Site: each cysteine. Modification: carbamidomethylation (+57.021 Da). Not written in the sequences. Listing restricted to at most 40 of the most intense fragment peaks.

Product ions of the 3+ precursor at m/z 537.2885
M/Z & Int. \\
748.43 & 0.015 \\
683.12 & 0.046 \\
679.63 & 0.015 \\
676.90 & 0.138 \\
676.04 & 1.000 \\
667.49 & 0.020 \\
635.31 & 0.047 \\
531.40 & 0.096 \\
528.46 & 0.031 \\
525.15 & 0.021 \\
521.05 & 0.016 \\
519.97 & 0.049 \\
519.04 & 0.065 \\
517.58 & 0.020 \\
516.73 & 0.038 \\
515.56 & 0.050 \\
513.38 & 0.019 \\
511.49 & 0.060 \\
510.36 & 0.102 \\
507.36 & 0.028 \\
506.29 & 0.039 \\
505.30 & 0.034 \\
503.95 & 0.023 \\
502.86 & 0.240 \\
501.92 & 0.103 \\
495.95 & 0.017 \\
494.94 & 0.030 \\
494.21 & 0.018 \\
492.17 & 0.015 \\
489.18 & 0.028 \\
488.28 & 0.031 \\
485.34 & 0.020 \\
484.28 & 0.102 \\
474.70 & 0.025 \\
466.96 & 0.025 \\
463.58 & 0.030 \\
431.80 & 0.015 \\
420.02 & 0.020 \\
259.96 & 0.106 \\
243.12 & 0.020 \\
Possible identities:
1. VCPAIHLAIQSGSTR: 99%
Modified residues: only the fixed ones | Molecular formula: C68H116N22O21S | Calculated monoisotopic mass: 1608.8406 Da | Backbone bonds with an ion: 4 of 14 | Taxon: Eubacterium limosum | Observed mass: 1608.844 Da | Order not fixed by the main ion series: V1-C2, P3-H6, L7-A8, Q10-R15
Assigned peaks: [(676.04, "y13²⁺"), (259.96, "b2"), (531.40, "precursor-H2O³⁺"), (635.31, "y6"), (488.28, "b9²⁺"), (466.96, "y9²⁺"), (748.43, "y7")]

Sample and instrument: Organism of origin: Eubacterium limosum. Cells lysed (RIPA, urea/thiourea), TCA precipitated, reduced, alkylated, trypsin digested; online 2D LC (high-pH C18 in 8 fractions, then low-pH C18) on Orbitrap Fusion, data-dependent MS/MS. enzyme=trypsin. Analysis was carried out on Orbitrap Fusion. Fragment m/z values are accurate only to about 0.5.